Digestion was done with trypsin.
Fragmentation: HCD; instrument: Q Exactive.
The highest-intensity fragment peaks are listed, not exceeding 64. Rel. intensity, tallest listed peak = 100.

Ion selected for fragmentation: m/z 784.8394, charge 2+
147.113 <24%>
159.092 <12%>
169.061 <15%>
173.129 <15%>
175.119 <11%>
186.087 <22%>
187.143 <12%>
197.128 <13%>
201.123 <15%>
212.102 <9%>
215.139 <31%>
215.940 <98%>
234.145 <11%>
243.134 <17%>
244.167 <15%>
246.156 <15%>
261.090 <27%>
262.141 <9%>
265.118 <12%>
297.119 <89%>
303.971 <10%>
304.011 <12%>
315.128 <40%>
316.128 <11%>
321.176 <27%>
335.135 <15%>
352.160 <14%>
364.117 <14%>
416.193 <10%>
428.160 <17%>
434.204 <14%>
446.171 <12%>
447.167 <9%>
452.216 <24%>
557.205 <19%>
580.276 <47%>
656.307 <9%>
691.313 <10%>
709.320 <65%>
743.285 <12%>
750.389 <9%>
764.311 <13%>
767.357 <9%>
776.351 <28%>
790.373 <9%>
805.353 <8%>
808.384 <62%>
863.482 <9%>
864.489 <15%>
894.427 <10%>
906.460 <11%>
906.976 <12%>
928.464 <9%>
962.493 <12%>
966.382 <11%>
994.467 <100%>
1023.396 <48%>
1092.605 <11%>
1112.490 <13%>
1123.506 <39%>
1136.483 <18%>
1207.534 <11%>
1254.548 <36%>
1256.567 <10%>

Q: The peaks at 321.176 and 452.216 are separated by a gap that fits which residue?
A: Difference 131.040, in line with methionine (M) (residue mass 131.040).

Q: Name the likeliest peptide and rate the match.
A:
1) EGQMEWVEGAMSSK (confidence 0.99)

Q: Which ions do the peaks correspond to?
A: 147.113 is y1, 234.145 is y2, 321.176 is y3, 452.216 is y4, 580.276 is y6, 709.320 is y7, 808.384 is y8, 994.467 is y9, 1123.506 is y10, 1254.548 is y11, 315.128 is b3, 446.171 is b4, 434.204 is y4-H2O, 691.313 is y7-H2O, 790.373 is y8-H2O, 169.061 is b2-H2O, 297.119 is b3-H2O, 428.160 is b4-H2O, 557.205 is b5-H2O, 743.285 is b6-H2O, 186.087 is int. GQ, 261.090 is int. ME, 316.128 is int. EW, 447.167 is int. MEW, 159.092 is imm(W)

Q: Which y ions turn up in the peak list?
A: y1, y2, y3, y4, y6, y7, y8, y9, y10 and y11.

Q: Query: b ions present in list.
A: b3 and b4.

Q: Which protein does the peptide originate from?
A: Thyroxine-binding globulin (SERPINA7, Q9TT36), residues 272 to 285.